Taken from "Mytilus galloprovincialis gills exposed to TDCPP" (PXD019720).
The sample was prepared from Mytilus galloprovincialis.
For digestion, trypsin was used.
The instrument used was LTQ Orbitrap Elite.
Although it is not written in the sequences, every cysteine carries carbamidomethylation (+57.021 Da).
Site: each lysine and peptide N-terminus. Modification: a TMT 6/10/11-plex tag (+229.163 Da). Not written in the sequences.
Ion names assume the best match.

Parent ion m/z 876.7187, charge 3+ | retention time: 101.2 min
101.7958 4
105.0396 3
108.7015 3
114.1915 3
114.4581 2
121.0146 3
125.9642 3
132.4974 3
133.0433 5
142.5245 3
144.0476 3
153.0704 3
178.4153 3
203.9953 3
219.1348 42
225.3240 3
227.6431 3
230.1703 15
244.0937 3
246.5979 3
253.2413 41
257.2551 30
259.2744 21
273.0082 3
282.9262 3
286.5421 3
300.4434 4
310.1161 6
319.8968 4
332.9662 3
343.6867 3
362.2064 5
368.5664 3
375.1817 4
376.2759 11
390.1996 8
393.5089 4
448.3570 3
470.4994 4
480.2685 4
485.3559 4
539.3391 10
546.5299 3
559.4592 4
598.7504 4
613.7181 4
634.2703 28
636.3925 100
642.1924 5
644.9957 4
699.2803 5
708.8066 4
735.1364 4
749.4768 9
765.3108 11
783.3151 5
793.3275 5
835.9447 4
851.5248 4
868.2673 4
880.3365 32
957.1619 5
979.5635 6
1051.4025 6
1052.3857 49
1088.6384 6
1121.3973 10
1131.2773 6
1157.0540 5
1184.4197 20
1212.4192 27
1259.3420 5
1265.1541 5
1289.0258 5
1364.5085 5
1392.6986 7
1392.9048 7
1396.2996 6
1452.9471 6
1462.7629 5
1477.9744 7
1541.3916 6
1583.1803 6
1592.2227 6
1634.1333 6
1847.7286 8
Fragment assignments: 376.28 -> y1 +K | 539.34 -> y2 +Y | 636.39 -> y3 +P | 749.48 -> y4 +L | 979.56 -> y6 +ET | 390.20 -> b1 +C | 634.27 -> b3 +ED | 765.31 -> b4 +M | 880.34 -> b5 +N[+0.9840] | 1052.39 -> b7 +GD | 1212.42 -> b8 +C | 362.21 -> a1 | 1184.42 -> a8 | 310.12 -> int(HGD) | 133.04 -> Imm-C(cam) | 230.17 -> intact tag
Hits:
- CEDMN[+0.9840]GDCHGDQETLPYK (confidence 99%)
Modifications: deamidation on N5; Monoisotopic mass: 2627.1344 Da; Matched intensity: 45%; Bonds covered: 11 of 17